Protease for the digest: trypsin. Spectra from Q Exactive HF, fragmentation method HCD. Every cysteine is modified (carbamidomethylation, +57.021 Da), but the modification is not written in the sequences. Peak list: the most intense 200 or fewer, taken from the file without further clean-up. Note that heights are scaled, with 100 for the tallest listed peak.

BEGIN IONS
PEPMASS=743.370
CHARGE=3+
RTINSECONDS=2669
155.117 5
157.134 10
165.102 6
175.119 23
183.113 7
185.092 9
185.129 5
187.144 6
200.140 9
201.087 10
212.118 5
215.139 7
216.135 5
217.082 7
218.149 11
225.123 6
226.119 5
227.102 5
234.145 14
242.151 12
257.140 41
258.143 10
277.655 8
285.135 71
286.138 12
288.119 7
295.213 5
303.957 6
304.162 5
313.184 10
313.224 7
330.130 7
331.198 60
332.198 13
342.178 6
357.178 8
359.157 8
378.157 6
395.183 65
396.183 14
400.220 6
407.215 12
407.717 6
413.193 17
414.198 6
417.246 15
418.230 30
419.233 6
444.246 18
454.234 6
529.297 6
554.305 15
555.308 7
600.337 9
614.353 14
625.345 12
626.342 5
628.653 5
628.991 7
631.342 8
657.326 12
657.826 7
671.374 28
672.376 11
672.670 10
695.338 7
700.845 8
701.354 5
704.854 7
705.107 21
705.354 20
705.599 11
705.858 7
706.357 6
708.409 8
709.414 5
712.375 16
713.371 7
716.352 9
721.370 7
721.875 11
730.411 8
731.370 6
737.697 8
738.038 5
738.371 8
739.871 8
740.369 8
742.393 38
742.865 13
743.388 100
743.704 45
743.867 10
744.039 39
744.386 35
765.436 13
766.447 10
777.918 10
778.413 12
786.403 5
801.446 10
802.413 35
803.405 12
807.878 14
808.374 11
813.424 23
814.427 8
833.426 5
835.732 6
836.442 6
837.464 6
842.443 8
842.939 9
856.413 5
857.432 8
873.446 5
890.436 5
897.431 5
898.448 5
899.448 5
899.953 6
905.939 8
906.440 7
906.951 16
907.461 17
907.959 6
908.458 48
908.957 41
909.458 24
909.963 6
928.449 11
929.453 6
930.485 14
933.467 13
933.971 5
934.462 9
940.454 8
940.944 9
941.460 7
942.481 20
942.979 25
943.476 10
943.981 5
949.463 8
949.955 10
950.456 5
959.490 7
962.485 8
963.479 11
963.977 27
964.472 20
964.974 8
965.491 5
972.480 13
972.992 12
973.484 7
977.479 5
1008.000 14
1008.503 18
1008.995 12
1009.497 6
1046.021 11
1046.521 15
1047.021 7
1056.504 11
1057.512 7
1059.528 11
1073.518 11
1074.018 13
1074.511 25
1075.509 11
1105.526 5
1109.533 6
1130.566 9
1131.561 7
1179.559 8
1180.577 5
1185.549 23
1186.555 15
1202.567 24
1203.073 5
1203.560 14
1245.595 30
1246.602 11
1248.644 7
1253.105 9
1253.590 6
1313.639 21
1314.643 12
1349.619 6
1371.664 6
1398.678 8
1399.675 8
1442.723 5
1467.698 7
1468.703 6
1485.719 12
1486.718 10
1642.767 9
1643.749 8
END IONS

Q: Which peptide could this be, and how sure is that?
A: HFQPEVQWYRN(+0.98)GAPVSPSK (probable, 90%)

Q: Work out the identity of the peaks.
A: b2 at 285.135; b3-18 at 395.183; y3 at 331.198; y16(2+) at 908.458; a2 at 257.140; y16(2+) M+1 at 908.957; y4 at 418.230; y17-17(2+) at 963.977; y16(2+) M+2 at 909.458; y17-17(2+) M+1 at 964.472; b3 at 413.193; y18(2+) M+1 at 1046.521; y6 at 614.353; b3-18 M+1 at 396.183; y2 at 234.145; b13(2+) at 807.878; y3 M+1 at 332.198; y17(2+) at 972.480; b2 M+1 at 286.138; b13(2+) M+1 at 808.374; y18(2+) at 1046.021; y17-18(2+) at 963.479; y3-18 at 313.184; a2 M+1 at 258.143; b16-17(2+) at 940.944; y17-17(2+) M+2 at 964.974; int(EVQ) at 357.178; b16(2+) at 949.463; precursor-17(3+) M+2 at 738.371; b16-18(2+) at 940.454; precursor-17(3+) at 737.697; y9 at 857.432; b15(2+) at 905.939; y18(2+) M+2 at 1047.021; b15(2+) M+1 at 906.440; y4 M+1 at 419.233; int(QPEV) at 454.234; b3 M+1 at 414.198; y16-18(2+) M+1 at 899.953; y4-18 at 400.220; y16(2+) M+3 at 909.963; b10 at 1371.664; y14-18(2+) at 786.403; y16-18(2+) at 899.448; precursor-17(3+) M+1 at 738.038; int(GAP) at 226.119; b14(2+) at 856.413; b15-17(2+) at 897.431; y2-18 at 216.135